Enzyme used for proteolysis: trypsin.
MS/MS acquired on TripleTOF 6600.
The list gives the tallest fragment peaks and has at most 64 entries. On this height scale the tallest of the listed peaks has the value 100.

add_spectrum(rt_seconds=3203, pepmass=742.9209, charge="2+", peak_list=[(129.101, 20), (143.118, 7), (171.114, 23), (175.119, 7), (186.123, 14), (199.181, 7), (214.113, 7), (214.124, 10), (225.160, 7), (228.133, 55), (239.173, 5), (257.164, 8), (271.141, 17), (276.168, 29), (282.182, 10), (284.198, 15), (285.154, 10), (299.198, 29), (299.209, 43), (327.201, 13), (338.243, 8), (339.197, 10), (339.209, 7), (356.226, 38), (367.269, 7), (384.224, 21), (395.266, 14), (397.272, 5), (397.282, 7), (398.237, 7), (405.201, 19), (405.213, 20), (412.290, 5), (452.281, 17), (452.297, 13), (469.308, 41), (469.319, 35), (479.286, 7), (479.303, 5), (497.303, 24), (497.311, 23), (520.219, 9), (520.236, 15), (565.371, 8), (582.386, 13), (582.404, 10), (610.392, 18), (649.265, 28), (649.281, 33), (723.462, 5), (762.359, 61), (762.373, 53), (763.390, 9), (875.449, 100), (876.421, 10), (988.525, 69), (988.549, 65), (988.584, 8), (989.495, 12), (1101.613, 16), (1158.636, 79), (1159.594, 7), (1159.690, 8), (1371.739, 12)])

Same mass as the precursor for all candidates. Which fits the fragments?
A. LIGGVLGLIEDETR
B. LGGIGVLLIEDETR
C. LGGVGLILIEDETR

C, LGGVGLILIEDETR. b and y ions matched: 11 for A, 15 for B and 18 for C.

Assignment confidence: almost certain
Fragment assignments: a(2) = 143.118 | b(2) = 171.114 | y(1) = 175.119 | b(3) = 228.133 | GGVG internal = 271.141 | y(2) = 276.168 | GLI internal = 284.198 | a(4) = 299.209 | b(4) = 327.201 | a(5) = 356.226 | b(5) = 384.224 | GLIL internal = 397.282 | y(3) = 405.213 | a(6) = 469.308 | b(6)-H2O = 479.303 | b(6) = 497.311 | y(4) = 520.236 | a(7) = 582.404 | b(7) = 610.392 | y(5) = 649.281 | b(8) = 723.462 | y(6) = 762.359 | y(7) = 875.449 | y(8) = 988.525 | y(9) = 1101.613 | y(10) = 1158.636 | y(13) = 1371.739